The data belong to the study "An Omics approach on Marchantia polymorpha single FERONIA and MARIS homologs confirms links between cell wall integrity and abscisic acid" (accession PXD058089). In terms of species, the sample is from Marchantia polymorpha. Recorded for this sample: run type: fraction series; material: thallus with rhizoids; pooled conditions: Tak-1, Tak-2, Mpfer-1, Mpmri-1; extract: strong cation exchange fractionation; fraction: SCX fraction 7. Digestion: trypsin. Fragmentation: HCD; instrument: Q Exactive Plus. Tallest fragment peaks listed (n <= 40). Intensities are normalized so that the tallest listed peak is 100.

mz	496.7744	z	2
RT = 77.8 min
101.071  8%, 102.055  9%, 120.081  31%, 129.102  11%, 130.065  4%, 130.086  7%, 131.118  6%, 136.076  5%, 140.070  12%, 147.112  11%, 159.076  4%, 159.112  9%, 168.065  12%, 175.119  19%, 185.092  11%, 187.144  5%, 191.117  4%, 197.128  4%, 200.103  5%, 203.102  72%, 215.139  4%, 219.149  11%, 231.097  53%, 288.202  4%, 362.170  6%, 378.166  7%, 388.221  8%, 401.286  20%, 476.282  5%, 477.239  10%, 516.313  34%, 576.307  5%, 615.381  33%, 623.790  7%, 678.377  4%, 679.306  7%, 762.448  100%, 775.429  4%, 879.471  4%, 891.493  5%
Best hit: TEFVDLIR - very high, 99%
Modifications: none
Molecular formula: C45H73N11O14
Intensity explained: 68%
Bonds covered: 7 of 7
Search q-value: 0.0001
Measured neutral mass: 991.534 Da
Annotated peaks:
* 175.119 = y1
* 288.202 = y2
* 401.286 = y3
* 516.313 = y4
* 615.381 = y5
* 762.448 = y6
* 891.493 = y7
* 231.097 = b2
* 378.166 = b3
* 203.102 = a2
* 362.170 = int. FVD
* 102.055 = immonium E
* 120.081 = immonium F